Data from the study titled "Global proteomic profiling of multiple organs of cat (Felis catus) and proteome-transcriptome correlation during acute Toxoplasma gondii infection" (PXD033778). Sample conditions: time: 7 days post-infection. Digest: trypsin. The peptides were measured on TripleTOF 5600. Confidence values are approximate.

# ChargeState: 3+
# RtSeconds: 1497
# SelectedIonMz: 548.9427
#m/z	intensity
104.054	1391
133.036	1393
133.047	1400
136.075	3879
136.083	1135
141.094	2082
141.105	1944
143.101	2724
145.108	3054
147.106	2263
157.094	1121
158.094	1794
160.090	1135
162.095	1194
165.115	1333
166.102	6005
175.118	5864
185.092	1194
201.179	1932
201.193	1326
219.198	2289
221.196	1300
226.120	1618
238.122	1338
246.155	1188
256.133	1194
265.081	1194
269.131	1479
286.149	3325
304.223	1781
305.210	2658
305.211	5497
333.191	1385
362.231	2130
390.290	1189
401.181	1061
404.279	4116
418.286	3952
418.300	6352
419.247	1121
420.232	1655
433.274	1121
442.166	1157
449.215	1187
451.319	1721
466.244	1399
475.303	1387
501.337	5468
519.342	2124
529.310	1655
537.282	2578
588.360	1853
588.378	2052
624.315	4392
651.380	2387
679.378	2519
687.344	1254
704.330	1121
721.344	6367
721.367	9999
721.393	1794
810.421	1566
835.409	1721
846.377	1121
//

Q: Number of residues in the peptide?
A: 11 residues.

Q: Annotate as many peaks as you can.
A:
y1 +R: 175.118
y3 +YQ: 466.244
y4 +A: 537.282
y5 +S: 624.315
y6 +P: 721.367
y7 +N: 835.409
b1 +(itraq8)-I: 418.300
b2 +T: 519.342
b3 +C(cam): 679.378
b4 +M: 810.421
y1-NH3: 158.094
y2-NH3: 286.149
y3-NH3: 449.215
b2-H2O: 501.337
a3: 651.380
internal-PSA-H2O: 238.122
internal-PSA: 256.133
imm M: 104.054
imm Y: 136.075

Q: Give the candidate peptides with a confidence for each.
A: (itraq8)-ITC(cam)MNPSAYQR [confident, 99%]

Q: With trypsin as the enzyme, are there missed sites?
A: Zero missed sites.

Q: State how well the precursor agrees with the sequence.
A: Compared with the calculated m/z (548.9428), the error amounts to -0.2 ppm.